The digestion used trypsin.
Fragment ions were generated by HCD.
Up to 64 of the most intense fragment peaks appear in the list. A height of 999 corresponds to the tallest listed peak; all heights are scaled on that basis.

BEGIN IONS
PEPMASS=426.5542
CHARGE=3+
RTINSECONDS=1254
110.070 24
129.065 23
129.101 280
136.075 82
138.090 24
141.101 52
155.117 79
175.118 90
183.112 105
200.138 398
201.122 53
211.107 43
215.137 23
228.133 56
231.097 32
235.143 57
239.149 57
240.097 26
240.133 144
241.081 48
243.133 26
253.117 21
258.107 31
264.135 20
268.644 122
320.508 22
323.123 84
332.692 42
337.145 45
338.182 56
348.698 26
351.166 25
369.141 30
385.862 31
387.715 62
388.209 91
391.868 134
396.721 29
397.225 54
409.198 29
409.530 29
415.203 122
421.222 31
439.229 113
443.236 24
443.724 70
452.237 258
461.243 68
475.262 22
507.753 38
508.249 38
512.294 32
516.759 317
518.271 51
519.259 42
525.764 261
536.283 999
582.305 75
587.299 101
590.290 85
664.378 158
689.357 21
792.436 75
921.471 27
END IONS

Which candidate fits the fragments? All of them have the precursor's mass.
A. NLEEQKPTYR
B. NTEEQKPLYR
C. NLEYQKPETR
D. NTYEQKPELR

Answer: A, NLEEQKPTYR. Matched b and y ions per candidate: 14 for A, 3 for B, 6 for C and 2 for D.

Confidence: confident
Assigned peaks: 175.12 y_1, 338.18 y_2, 439.23 y_3, 536.28 y_4, 268.64 y_4²⁺, 664.38 y_5, 332.69 y_5²⁺, 792.44 y_6, 396.72 y_6²⁺, 921.47 y_7, 461.24 y_7²⁺, 525.76 y_8²⁺, 582.31 y_9²⁺, 228.13 b_2, 421.22 y_3-H2O, 518.27 y_4-H2O, 519.26 y_4-NH3, 387.72 y_6-H2O²⁺, 388.21 y_6-NH3²⁺, 452.24 y_7-H2O²⁺, 516.76 y_8-H2O²⁺, 211.11 b_2-NH3, 200.14 a_2, 215.14 int. LE-CO, 240.10 int. EQ-H2O, 243.13 int. LE, 258.11 int. EQ, 136.08 imm Y